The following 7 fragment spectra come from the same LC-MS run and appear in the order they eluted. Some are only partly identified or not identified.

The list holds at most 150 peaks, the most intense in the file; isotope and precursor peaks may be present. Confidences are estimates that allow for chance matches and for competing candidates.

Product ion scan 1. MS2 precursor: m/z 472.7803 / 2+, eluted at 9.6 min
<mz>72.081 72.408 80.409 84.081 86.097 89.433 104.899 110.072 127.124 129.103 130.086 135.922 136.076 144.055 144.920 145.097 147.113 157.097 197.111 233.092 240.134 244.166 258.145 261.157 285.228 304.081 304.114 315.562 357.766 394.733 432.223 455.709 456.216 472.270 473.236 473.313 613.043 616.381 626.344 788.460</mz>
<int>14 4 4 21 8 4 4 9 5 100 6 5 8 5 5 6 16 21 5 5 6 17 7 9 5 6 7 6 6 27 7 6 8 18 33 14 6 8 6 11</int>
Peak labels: 147.113 (y1 +K); 261.157 (y2 +N); 616.381 (y5 +NKL); 788.460 (y7 +TA); 394.733 (y7++); 157.097 (b2 +GV); 258.145 (b3 +T); 130.086 (y1-NH3); 240.134 (b3-H2O); 129.103 (a2); 72.081 (imm(V)); 84.081 (imm(K-NH3)); 86.097 (imm(L/I))
Peptide call: GVTANKLNK
Conf.: 80%

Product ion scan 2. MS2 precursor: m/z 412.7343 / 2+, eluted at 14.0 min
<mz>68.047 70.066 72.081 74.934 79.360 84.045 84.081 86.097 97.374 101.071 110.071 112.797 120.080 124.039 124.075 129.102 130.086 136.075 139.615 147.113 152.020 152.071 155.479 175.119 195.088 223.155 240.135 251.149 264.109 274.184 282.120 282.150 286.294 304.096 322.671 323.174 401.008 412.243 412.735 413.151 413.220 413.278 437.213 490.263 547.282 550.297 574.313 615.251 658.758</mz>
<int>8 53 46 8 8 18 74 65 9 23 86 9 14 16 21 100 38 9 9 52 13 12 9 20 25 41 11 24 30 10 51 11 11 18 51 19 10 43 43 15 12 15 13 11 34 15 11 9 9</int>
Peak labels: 147.113 (y1 +K); 574.313 (y5); 251.149 (b2 +HI); 437.213 (b4 +EG); 550.297 (b5 +L); 129.102 (y1-H2O); 130.086 (y1-NH3); 223.155 (a2); 412.735 (precursor++); 84.045 (imm(E-H2O)); 84.081 (imm(K-NH3)); 86.097 (imm(L/I)); 101.071 (imm(Q)); 110.071 (imm(H))
Peptide call: HIEGLQK
Conf.: 60%

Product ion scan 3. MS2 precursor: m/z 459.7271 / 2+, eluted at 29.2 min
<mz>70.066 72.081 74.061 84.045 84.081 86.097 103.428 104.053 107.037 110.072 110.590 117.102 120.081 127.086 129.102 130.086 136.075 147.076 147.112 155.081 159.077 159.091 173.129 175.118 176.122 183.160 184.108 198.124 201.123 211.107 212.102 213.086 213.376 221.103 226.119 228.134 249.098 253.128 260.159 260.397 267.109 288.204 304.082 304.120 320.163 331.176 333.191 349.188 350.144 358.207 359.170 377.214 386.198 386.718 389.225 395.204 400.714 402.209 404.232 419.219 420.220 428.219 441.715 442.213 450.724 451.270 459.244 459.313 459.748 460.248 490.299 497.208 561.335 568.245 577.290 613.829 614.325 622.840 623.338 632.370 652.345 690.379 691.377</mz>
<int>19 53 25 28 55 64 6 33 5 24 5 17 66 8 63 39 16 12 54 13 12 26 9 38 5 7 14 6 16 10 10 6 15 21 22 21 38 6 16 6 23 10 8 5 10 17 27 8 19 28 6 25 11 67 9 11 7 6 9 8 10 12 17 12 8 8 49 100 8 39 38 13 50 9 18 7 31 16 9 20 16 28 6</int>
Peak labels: 147.112 (y1 +K); 333.191 (y2 +W); 404.232 (y3 +A); 652.345 (y5 +TF); 395.204 (y6++ +H); 267.109 (b2 +EH); 129.102 (y1-H2O); 130.086 (y1-NH3); 386.198 (y6-H2O++); 249.098 (b2-H2O); 350.144 (b3-H2O); 497.208 (b4-H2O); 568.245 (b5-H2O); 450.724 (precursor-H2O++); 320.163 (internal TFA); 74.061 (imm(T)); 84.045 (imm(E-H2O)); 84.081 (imm(K-NH3)); 110.072 (imm(H)); 120.081 (imm(F)); 159.091 (imm(W))
Peptide call: EHTFAWK
Conf.: 70%

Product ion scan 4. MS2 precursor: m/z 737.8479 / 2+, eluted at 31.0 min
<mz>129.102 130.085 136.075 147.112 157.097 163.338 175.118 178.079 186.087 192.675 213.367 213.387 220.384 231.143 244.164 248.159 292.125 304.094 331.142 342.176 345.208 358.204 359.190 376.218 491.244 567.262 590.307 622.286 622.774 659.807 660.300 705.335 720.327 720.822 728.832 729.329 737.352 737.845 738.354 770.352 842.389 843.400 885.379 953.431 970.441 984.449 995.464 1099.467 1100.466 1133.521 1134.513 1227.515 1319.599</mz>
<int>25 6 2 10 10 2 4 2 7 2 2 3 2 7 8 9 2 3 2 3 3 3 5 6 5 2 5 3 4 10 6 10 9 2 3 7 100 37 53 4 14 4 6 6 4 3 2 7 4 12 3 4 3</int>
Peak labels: nothing assigned
Peptide call: unassigned

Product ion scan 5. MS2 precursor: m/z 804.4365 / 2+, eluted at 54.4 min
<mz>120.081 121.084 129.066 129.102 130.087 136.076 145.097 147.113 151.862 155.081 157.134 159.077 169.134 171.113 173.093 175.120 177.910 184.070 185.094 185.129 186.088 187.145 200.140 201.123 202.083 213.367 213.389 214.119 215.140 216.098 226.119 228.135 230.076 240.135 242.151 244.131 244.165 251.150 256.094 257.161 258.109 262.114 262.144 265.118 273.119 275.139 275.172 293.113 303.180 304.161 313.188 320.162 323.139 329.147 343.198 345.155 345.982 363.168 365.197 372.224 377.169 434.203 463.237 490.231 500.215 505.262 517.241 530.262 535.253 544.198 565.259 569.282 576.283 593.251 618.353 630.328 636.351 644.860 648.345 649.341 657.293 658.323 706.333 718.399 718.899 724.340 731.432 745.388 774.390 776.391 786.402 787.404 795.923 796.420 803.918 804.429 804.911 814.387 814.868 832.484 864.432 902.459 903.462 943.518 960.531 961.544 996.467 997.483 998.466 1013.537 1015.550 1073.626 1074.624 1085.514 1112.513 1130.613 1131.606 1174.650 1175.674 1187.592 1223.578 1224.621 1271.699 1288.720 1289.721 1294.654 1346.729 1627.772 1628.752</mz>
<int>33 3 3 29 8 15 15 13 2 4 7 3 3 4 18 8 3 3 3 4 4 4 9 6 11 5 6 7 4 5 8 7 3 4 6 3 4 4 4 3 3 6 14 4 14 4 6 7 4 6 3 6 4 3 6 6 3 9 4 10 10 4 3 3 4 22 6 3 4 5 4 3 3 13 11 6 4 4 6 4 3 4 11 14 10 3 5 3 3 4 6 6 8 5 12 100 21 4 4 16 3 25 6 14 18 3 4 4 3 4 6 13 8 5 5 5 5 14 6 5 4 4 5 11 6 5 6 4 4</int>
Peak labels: 147.113 (y1 +K); 262.144 (y2 +D); 377.169 (y3 +D); 505.262 (y4 +K); 618.353 (y5 +I); 731.432 (y6 +L); 201.123 (b2 +TV); 1346.729 (b12); 129.102 (y1-H2O); 130.087 (y1-NH3); 244.131 (y2-H2O); 745.388 (y13-NH3++); 795.923 (precursor-NH3++); 120.081 (imm(F)); 121.084 (imm(F) isotope); 796.420 (precursor-NH3++ isotope)
Peptide call: TVFNTVQSLIKDDK
Conf.: 85%

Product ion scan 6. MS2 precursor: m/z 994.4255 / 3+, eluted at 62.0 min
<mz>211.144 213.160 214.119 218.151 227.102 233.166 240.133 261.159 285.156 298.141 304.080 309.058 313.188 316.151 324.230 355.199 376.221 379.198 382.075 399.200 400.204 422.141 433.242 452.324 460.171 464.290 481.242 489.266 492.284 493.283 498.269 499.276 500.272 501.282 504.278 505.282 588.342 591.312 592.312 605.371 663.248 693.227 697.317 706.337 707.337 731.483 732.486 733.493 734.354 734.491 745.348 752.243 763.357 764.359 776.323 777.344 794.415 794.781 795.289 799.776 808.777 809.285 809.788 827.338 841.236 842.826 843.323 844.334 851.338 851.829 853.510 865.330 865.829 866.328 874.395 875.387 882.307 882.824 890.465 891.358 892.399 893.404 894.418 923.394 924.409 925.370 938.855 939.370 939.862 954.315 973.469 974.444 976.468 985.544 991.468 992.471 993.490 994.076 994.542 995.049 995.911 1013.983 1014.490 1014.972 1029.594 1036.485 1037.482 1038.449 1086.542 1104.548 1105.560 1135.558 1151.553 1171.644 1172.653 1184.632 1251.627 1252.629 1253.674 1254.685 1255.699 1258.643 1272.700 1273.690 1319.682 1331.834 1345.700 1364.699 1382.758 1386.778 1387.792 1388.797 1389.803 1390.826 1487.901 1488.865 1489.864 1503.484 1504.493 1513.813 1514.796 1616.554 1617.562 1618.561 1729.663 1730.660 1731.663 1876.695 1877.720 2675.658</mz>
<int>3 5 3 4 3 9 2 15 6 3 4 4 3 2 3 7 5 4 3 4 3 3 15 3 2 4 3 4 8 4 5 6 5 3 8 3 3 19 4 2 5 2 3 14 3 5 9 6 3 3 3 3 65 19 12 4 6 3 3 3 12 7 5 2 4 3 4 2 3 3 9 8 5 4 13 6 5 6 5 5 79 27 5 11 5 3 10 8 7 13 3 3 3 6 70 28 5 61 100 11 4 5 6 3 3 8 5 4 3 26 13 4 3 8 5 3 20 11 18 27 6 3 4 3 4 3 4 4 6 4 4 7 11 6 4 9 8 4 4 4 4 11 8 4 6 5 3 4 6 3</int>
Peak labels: nothing assigned
Peptide call: no confident match

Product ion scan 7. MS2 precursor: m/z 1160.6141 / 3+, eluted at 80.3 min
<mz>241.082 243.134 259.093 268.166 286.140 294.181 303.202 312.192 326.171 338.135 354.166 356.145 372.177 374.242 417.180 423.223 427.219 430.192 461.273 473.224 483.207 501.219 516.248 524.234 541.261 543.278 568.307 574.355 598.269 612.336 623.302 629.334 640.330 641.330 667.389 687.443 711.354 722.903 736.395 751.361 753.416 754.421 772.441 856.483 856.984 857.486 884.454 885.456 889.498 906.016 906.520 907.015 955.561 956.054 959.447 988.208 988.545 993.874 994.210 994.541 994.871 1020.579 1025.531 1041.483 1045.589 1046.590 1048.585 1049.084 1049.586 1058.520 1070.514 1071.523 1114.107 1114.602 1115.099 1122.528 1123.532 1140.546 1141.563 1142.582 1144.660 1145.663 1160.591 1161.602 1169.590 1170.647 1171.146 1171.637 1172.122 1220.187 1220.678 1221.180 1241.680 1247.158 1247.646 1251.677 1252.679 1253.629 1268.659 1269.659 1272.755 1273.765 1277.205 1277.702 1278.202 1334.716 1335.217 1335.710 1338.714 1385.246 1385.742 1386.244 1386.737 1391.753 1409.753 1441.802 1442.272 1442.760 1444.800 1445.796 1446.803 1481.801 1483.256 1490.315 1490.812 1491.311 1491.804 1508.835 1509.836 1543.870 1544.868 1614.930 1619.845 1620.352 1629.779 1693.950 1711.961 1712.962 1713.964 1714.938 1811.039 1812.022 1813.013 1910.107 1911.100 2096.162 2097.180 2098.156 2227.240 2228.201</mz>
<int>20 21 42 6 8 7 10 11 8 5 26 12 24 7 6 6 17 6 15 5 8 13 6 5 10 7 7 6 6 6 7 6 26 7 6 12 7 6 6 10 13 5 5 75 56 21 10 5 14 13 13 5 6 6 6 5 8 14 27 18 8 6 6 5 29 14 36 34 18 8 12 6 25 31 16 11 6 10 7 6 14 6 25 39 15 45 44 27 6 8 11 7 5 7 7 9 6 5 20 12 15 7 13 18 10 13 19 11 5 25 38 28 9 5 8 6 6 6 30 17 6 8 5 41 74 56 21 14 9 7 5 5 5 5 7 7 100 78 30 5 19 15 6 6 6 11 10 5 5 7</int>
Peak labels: nothing assigned
Peptide call: no peptide assigned

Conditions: Biological source: Maribacter sp. MAR_2009_72. Sample details: strain: MAR_2009_72 (DSM 29384); material: cells; medium: HaHa_100V with 0.3 g/L casamino acids; treatment: galactose; dose: 2 g/L; time: harvest at OD600 0.25. Cleavage enzyme: trypsin. The mass spectrometer used was Q Exactive HF, with HCD as the fragmentation method.